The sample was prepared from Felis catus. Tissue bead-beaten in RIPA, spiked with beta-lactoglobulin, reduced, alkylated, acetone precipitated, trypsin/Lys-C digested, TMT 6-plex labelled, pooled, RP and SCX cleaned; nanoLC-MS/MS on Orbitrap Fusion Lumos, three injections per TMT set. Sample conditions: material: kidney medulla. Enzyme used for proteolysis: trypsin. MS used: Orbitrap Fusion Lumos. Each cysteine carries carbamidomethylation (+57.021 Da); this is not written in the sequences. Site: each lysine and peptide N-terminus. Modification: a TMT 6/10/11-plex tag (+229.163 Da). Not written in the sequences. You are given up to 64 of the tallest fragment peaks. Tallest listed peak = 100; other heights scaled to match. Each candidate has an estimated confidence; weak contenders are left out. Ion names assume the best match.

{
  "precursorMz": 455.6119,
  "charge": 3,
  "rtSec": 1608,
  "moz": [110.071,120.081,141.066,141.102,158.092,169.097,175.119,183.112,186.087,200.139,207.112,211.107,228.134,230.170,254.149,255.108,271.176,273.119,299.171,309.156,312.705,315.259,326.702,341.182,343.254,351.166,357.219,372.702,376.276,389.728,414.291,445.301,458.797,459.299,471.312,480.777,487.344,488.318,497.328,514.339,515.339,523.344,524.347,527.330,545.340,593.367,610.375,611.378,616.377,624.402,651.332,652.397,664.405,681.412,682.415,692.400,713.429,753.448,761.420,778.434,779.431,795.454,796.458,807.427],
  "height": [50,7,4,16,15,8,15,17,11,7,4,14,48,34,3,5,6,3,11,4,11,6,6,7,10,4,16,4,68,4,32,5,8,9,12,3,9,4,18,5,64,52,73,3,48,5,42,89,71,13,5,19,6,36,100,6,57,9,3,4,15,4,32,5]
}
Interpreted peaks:
| m/z | ion |
|---|---|
| 175.119 | y1+ +R |
| 488.318 | y4+ +TVL |
| 545.340 | y5+ +G |
| 616.377 | y6+ +A |
| 713.429 | y7+ +P |
| 357.219 | y7++ |
| 343.254 | b1+ +L |
| 414.291 | b2+ +A |
| 515.339 | b3+ +T |
| 652.397 | b4+ +H |
| 326.702 | b4++ |
| 158.092 | y1-NH3+ |
| 271.176 | y2-NH3+ |
| 527.330 | y5-H2O+ |
| 497.328 | b3-H2O+ |
| 480.777 | b8-H2O++ |
| 315.259 | a1+ |
| 487.344 | a3+ |
| 624.402 | a4+ |
| 110.071 | imm H |
| 230.170 | cleaved tag |
Putative peptide: LATHPAGTVLR [secure]
Modified residues: only the fixed ones; Theoretical neutral mass: 1363.8139 Da; Precursor error: -0.0 ppm; Bond coverage: 8 of 10; From protein: Ubiquitin-like protein ISG15 (ISG15, B3IX46); Position in protein: 45-55; Precursor neutral mass: 1363.814 Da; Order not fixed by the main ion series: T8-L10